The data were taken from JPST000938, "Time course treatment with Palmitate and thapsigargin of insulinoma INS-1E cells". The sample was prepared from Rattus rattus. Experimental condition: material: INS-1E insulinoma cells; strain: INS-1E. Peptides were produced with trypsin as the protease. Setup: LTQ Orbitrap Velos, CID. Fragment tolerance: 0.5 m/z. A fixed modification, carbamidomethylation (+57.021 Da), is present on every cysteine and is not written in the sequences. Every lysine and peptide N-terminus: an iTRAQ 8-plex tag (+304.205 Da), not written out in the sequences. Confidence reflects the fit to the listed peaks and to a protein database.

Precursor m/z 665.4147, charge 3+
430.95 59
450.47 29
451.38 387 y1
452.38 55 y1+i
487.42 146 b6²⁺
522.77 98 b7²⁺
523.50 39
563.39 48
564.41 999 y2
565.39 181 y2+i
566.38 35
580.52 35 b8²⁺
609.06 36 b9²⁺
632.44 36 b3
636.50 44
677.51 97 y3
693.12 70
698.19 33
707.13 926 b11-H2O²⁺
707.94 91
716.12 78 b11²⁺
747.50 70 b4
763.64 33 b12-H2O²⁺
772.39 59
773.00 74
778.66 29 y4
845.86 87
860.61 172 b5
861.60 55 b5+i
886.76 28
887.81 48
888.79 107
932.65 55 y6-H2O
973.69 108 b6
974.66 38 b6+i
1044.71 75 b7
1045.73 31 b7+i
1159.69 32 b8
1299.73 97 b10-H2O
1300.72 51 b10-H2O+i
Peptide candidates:
1) TLLDILADGTILK [99%]
Elemental formula: C77[13C]14H160N20[15N]2O26
Monoisotopic mass: 1993.2285 Da
Error: -3.1 ppm
Share of listed intensity explained: 82%
Bond coverage: 10 of 12
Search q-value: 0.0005
Protein match: Exonuclease 3'-5' domain-containing protein 2 (Exd2, B2GUW4)
Protein positions: 178-190